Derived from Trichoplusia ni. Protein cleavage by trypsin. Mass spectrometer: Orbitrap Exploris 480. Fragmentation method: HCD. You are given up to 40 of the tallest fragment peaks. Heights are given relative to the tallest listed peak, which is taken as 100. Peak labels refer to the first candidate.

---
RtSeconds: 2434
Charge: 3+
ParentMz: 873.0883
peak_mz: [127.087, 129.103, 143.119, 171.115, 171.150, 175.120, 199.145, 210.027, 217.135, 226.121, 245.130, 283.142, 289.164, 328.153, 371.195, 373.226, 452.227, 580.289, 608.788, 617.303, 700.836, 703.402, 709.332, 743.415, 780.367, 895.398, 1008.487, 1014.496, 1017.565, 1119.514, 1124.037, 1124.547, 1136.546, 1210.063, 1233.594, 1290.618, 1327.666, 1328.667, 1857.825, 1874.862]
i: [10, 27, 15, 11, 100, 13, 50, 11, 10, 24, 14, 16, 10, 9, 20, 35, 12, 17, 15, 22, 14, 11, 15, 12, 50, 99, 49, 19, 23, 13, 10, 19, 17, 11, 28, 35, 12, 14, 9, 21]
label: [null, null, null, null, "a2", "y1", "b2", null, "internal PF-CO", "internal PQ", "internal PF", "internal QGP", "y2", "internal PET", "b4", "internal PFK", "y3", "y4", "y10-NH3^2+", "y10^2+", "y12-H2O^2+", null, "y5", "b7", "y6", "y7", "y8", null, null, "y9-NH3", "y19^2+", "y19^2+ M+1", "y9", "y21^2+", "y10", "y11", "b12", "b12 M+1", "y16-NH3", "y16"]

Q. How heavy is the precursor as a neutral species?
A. 2616.243 Da, obtained as 3 × (m/z − 1.00728).

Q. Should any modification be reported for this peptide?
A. No modification to report.

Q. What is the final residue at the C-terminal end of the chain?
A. Arginine, written R.

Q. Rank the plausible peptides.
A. {"VVGDPFKPETEQGPQIDAEQYNR": "very strong"}

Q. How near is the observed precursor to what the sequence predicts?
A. Theoretical m/z 873.0891; mass error -1.0 ppm.